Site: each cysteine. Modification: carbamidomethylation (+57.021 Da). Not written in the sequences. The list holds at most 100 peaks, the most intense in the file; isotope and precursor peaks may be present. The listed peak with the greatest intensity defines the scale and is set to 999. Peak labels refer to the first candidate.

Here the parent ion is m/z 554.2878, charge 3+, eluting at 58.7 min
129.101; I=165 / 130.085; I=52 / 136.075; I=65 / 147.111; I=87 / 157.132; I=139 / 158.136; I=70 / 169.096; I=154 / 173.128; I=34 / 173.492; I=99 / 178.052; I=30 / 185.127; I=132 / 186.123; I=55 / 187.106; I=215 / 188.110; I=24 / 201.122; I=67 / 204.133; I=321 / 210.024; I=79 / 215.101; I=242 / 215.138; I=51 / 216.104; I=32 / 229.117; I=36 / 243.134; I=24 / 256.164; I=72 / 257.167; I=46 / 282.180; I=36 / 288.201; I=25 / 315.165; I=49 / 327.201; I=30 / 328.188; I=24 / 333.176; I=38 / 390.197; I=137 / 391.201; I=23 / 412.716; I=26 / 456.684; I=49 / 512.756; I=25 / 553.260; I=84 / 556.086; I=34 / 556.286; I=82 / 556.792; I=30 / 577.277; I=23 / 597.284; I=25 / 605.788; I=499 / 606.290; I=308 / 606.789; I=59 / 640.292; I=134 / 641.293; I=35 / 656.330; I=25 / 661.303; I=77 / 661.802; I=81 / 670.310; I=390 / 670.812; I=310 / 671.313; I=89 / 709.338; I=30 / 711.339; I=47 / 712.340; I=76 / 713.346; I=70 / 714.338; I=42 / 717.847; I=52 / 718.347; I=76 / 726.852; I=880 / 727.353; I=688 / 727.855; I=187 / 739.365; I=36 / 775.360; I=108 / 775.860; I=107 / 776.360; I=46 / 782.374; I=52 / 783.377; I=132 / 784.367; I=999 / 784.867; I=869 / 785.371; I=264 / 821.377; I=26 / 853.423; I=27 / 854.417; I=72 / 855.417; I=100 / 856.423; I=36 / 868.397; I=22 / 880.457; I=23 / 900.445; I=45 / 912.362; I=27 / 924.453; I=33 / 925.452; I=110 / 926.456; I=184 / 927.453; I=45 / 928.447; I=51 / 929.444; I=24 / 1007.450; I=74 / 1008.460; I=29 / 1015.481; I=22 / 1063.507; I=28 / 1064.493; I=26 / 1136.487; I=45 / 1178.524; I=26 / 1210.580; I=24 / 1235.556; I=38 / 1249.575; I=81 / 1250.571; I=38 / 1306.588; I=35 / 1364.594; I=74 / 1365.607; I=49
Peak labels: 288.201: y2+ +LR | 327.201: b4+ | 1210.580: b14+ | 129.101: a2+ | 186.123: a3+ | 136.075: immonium Y
Plausible peptides:
1. GVGLGSGAPGSLPCYLR: tentative, 50%
Precursor neutral mass: 1659.842 Da

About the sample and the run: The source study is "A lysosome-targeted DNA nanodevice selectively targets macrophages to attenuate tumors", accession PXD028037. Biological source: Mus musculus. The proteins had been digested by trypsin. The mass spectrometer used was Orbitrap Fusion Lumos, with HCD as the fragmentation method.